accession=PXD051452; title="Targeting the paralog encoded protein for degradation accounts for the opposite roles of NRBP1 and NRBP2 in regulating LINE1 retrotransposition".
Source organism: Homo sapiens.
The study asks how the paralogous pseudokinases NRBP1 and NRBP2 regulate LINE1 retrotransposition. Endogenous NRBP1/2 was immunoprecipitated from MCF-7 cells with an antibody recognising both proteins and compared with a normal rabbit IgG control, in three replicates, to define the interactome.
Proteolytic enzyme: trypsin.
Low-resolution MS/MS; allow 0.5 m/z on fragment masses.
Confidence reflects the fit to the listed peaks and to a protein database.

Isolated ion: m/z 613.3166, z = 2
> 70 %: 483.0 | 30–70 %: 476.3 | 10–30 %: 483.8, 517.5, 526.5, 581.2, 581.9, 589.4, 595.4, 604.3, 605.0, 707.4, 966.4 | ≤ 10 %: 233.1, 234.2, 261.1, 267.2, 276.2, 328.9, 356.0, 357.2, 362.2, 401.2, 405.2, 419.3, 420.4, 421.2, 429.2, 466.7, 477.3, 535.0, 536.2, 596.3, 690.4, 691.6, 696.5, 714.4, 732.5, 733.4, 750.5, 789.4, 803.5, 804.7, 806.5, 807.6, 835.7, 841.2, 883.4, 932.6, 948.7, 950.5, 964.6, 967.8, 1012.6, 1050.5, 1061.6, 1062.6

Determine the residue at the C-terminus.
Residue: arginine (R).

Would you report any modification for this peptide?
Yes, namely oxidation on M4.

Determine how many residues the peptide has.
A total of 11 residues.

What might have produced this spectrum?
SSTM(+15.99)LTLGPFR (almost certain, 99%)

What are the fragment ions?
b3 276.2 | y3 419.3 | y3 isotope 420.4 | y8-H2O++ 466.7 | y4 476.3 | y4 isotope 477.3 | y9-H2O++ 517.5 | y9++ 526.5 | y5 589.4 | precursor-H2O++ 604.3 | y6 690.4 | y6 isotope 691.6 | b7-H2O 732.5 | b7-H2O isotope 733.4 | b7 750.5 | b8-H2O 789.4 | y7 803.5 | y7 isotope 804.7 | y8-H2O 932.6 | y8 950.5

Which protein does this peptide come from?
Inactive histone-lysine N-methyltransferase 2E (KMT2E, Q8IZD2), residues 973 to 983.

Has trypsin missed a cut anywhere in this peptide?
No, none.

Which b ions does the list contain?
b3 and b7.

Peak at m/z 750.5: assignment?
Ion b7 is the peak at m/z 750.5: the first 7 residues (SSTMLTL), charge 1+.